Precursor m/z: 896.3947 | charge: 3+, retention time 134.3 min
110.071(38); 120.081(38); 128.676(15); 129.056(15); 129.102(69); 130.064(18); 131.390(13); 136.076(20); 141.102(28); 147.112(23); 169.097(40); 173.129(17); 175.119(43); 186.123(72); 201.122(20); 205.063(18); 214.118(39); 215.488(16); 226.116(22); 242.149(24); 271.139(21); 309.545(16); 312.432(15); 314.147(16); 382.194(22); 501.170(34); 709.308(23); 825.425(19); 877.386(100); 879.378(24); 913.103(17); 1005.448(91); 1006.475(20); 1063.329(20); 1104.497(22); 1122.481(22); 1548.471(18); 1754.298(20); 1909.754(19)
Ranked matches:
  NVGSFDKGDDSVGTGM(ox)VGAPAC(cam)GDVMK (confidence 0.90)
Mods: oxidation on M16 and carbamidomethylation on C22
Calculated monoisotopic mass: 2686.1673 Da
Intensity explained: 54%
Backbone bonds with an ion: 7 of 26
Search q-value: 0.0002
Species: Bordetella bronchiseptica
Fragment matches:
120.081: F immonium
129.102: y1-H2O+
141.102: int(AP-CO)
147.112: y1+
169.097: int(AP)
186.123: a2+
205.063: int(GM(ox))
214.118: b2+
226.116: int(GAP)
271.139: b3+
709.308: y6+
877.386: y8+
1005.448: y10+
1122.481: b11+

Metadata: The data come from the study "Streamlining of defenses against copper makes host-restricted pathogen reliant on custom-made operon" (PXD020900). The biological source of the sample is Bordetella bronchiseptica. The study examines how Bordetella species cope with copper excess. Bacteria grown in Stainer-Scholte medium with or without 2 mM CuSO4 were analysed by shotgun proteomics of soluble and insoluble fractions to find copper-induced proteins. Recorded for this sample: material: cells; medium: Stainer-Scholte medium. Protease: trypsin. Instrument for these spectra: Q Exactive.